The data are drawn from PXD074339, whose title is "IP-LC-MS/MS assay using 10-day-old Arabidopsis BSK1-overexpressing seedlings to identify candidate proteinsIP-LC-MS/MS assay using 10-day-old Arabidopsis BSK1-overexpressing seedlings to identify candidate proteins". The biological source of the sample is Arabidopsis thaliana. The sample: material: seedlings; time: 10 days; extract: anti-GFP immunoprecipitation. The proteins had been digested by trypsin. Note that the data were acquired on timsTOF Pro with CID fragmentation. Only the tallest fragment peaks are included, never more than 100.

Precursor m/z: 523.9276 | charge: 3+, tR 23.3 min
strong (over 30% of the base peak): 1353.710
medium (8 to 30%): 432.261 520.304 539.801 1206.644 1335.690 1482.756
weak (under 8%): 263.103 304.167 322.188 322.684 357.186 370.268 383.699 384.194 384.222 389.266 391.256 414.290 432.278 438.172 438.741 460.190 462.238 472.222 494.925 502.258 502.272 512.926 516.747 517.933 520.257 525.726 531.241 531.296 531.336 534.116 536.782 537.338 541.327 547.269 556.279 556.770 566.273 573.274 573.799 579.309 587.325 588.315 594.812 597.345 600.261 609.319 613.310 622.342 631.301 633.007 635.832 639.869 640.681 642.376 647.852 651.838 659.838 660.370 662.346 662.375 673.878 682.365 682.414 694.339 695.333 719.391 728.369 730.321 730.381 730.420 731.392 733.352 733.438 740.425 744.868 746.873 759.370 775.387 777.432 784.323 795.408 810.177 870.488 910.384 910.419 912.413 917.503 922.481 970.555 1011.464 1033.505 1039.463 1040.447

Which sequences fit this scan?
SEFQRFDEVKER
Probability correct: 0.99
Competing matches: none

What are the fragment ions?
- y_2, 304.167
- y_3, 432.261
- y_11^3, 494.925
- parent-H2O^3, 517.933
- y_4, 531.336
- y_8^2, 539.801
- int. QRFD, 547.269
- int. FQRF, 579.309
- y_9-H2O^2, 594.812
- b_5-NH3, 631.301
- y_5-H2O, 642.376
- y_5, 660.370
- b_7, 910.419
- y_7, 922.481
- a_8, 1011.464
- b_8, 1039.463
- y_9, 1206.644
- y_10-H2O, 1335.690
- y_10, 1353.710
- y_11, 1482.756